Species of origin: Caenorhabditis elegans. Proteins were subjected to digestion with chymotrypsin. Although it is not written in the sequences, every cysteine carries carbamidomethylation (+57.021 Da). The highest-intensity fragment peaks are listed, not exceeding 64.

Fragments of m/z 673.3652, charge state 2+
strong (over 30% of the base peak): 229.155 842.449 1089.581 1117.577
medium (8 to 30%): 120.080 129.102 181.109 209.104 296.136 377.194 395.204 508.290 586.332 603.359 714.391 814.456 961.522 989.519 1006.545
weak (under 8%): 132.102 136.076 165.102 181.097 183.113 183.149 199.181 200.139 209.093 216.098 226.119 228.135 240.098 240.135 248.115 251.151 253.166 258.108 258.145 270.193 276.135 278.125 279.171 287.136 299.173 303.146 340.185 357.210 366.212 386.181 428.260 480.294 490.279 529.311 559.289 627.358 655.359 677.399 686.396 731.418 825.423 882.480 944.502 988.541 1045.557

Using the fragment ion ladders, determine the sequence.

The precursor, m/z 673.3652 with charge state 2+, has neutral mass 1344.716 Da.

y ladder, starting at 19.018 for water plus a proton, read from the C-terminus:
y1 132.102: +113.084 = L/I
y2 229.155: +97.053 = P
y3 357.210: +128.055 = Q
The gap from the last y ion to the whole peptide (MH+) is 988.51, which corresponds to a stretch of undetermined residues

b series, read from the N-terminus, beginning at a proton (1.007):
b2 270.193: +269.186 = a gap that fits L/I + R (order open)
b4 428.260: +158.067 = a gap that fits A + S, or G + T (order open)
b5 529.311: +101.051 = T
b6 586.332: +57.021 = G
b7 714.391: +128.059 = Q
b8 842.449: +128.058 = Q
b9 989.519: +147.070 = F
b10 1117.577: +128.058 = Q
Delta (MH+ - H2O - last b): 210.14 = a gap that fits L/I + P (order open)

Putting the steps together: [gap 269.186][gap 158.067]TGQQFQPL. This is not a full sequence. I and L are not distinguished.

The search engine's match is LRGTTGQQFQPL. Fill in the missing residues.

269.186 = LR (calculated 269.185)
158.067 = GT (calculated 158.069)
The whole peptide comes to 1344.715 Da, against 1344.716 measured.

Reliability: secure
Fragment annotation: F immonium at 120.08 | y1 at 132.10 | internal QP at 226.12 | y2 at 229.16 | b2-NH3 at 253.17 | b2 at 270.19 | internal QF at 276.14 | internal TGQ at 287.14 | y3-NH3 at 340.19 | y3 at 357.21 | b4 at 428.26 | b5 at 529.31 | b10++ at 559.29 | b6 at 586.33 | a7 at 686.40 | b7 at 714.39 | a8 at 814.46 | b8-NH3 at 825.42 | b8 at 842.45 | a9 at 961.52 | b9 at 989.52 | a10 at 1089.58 | b10 at 1117.58